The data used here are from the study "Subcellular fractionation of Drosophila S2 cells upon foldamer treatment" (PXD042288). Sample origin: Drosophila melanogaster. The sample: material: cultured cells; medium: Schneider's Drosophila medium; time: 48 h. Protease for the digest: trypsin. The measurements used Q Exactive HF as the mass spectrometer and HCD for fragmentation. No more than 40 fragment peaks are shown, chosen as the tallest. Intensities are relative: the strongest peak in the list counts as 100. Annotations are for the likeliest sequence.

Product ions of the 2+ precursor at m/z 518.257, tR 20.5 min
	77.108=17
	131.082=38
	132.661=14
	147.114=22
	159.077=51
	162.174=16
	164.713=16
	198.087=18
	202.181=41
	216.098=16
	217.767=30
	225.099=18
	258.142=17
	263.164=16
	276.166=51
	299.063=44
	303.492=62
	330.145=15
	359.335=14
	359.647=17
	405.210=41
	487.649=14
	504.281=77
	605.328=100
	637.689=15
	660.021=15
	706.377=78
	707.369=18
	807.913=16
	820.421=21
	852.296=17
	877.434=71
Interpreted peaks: y5 at 605.328; y6 at 706.377; y4 at 504.281; y8 at 877.434; b2 at 159.077; y2 at 276.166; y3 at 405.210; a2 at 131.082; y7 at 820.421; b3-H2O at 198.087; b3 at 216.098; b4 at 330.145
What it could be:
1) ASGNTTVETR (prob. 99%)
Mods: none
Calculated monoisotopic mass: 1034.4993 Da
Explained intensity: 57%
Bonds covered: 7 of 9
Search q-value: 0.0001
Organism: Drosophila melanogaster
Measured neutral mass: 1034.499 Da